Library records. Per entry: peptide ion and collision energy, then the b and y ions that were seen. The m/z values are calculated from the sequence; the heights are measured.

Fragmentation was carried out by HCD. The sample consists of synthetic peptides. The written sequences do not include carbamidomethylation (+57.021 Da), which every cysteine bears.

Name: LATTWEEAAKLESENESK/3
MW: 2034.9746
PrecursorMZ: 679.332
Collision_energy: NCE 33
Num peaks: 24
147.113 49 y1
185.128 81 b2
234.145 49 y2
286.176 11 b3
477.230 32 y4
532.267 15 y9 2+
567.786 12 y10 2+
606.273 15 y5
667.825 32 y12 2+
693.305 56 y6
732.347 53 y13 2+
822.348 68 y7
825.386 100 y14 2+
831.388 8 b7
875.910 54 y15 2+
926.434 93 y16 2+
935.432 81 y8
961.953 33 y17 2+
1063.527 36 y9
1101.557 10 b10
1134.564 39 y10
1205.601 44 y11
1334.643 23 y12
1463.686 21 y13

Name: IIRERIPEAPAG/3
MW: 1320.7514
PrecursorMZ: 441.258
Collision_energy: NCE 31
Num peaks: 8
244.129 4 y3
334.714 2 b5 2+
391.256 2 b6 2+
439.782 1 b7 2+
504.303 100 b8 2+
539.822 98 b9 2+
588.348 10 b10 2+
623.867 10 b11 2+

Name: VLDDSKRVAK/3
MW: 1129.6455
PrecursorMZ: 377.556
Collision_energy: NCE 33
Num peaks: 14
147.113 85 y1
213.160 10 b2
218.150 17 y2
317.218 9 y3
344.727 100 y6 2+
402.240 81 y7 2+
459.754 94 y8 2+
473.319 55 y4
492.777 7 b9 2+
516.296 63 y9 2+
601.414 26 y5
688.446 81 y6
803.473 42 y7
918.500 55 y8

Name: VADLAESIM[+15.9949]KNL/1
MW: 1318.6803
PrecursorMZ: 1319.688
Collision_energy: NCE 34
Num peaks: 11
171.113 13 b2
246.145 13 y2
286.140 100 b3
374.240 54 y3
399.224 55 b4
470.261 77 b5
521.275 46 y4
599.304 47 b6
686.336 60 b7
721.391 16 y6
799.420 12 b8

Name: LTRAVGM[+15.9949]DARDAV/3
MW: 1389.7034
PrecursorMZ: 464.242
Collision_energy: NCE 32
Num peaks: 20
118.086 40 y1
186.124 3 b3 2+
189.123 5 y2
215.139 16 b2
221.642 3 b4 2+
371.240 14 b3
442.277 20 b4
460.251 28 y4
531.289 79 y5
541.346 35 b5
544.287 5 b10 2+
588.793 26 y11 2+
598.367 80 b6
601.801 100 b11 2+
637.320 33 b12 2+
639.317 89 y12 2+
646.315 98 y6
793.351 7 y7
850.372 14 y8
860.429 10 b8